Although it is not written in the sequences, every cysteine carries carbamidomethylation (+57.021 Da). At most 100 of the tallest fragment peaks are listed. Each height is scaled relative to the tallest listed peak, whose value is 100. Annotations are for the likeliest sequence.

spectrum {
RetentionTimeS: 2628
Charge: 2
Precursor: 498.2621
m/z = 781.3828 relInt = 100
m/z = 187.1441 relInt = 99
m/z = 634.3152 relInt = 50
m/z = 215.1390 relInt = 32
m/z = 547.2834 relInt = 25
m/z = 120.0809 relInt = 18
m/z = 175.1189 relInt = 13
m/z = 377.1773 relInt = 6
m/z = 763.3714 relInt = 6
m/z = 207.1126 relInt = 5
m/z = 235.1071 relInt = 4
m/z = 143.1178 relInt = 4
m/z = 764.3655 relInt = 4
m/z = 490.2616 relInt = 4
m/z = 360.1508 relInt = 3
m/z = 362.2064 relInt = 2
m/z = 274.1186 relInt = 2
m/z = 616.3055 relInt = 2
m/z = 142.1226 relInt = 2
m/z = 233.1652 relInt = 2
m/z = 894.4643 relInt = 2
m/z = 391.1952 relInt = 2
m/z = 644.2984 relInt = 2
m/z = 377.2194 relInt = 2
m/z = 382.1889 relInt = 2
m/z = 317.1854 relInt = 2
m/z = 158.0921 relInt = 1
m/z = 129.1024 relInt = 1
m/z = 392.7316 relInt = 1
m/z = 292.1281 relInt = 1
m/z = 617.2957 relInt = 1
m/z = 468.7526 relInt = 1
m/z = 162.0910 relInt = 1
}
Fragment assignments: y1 175.1189; y3 377.1773; y4 490.2616; y5 547.2834; y6 634.3152; y7 781.3828; y7²⁺ 391.1952; y8 894.4643; b2 215.1390; b3 362.2064; y1-NH3 158.0921; y3-NH3 360.1508; y6-H2O 616.3055; y7-H2O 763.3714; y7-H2O²⁺ 382.1889; a2 187.1441; internal FS-CO 207.1126; internal FS 235.1071; internal FSG-H2O 274.1186; internal FSG 292.1281; immonium F 120.0809
Shortlist:
1. TLFSGISDR, probability 0.99
Modified residues: none
Formula: C43H70N12O15
Monoisotopic mass: 994.5084 Da
Share of listed intensity explained: 95%
Backbone bonds with an ion: 7 of 8

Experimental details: Species sampled: Homo sapiens. The method of fragmentation was HCD.